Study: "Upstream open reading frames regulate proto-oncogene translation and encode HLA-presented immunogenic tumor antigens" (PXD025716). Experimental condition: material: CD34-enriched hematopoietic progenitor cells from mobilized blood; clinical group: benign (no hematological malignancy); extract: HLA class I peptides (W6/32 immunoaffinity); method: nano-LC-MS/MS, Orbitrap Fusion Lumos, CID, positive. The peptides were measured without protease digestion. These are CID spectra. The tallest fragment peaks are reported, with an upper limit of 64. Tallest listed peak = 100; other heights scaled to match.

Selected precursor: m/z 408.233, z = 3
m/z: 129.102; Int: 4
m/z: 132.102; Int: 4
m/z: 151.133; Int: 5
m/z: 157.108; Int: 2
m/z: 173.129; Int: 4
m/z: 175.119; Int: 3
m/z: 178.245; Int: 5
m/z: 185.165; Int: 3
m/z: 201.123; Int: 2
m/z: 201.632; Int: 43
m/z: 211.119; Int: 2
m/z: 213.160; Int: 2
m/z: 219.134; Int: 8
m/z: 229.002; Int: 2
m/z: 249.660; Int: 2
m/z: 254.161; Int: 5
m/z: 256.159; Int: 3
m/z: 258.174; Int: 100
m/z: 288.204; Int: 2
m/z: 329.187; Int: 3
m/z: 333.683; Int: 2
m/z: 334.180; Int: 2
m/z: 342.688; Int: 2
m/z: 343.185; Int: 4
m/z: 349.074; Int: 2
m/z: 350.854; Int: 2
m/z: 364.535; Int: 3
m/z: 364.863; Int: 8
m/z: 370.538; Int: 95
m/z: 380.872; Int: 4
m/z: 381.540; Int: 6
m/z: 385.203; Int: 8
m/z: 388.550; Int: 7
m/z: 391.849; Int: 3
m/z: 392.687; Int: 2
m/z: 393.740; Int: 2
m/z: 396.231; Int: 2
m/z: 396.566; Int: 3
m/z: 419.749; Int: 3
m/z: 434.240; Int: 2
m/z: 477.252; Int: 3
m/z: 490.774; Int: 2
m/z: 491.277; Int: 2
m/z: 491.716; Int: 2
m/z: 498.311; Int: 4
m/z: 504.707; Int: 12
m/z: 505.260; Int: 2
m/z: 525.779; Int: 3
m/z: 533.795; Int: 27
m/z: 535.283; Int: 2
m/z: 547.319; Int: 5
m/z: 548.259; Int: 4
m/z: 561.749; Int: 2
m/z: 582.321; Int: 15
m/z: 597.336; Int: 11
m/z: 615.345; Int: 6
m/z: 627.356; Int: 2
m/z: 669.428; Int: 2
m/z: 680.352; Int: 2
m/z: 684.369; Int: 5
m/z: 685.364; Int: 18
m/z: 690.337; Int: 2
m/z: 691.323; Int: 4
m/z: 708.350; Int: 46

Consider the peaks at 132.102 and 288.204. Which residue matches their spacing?
That is a gap of 156.102, so it matches arginine (R) (residue mass 156.101).

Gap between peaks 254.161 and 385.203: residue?
Taking the difference yields 131.042, in agreement with methionine (M), residue mass 131.040.

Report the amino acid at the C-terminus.
The residue is leucine or isoleucine (L/I).

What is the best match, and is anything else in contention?
RPMPPEARRL
Reliability: 0.99
Runners-up: none in contention

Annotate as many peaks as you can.
y1 132.102
y4-NH3(2+) 249.660
b2 254.161
y4(2+) 258.174
y2 288.204
b3 385.203
y7(2+) 419.749
y4-NH3 498.311
y9(2+) 533.795
y5-NH3 627.356
a6 680.352
b6-H2O 690.337
b6-NH3 691.323
b6 708.350

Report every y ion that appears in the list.
y1, y2, y4, y7 and y9.

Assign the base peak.
m/z 258.174: y4(2+), the last 4 residues (ARRL), charge 2+.

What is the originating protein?
BCL-6 corepressor (BCOR, Q6W2J9), residues 1447 to 1456.

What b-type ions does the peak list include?
b2, b3 and b6.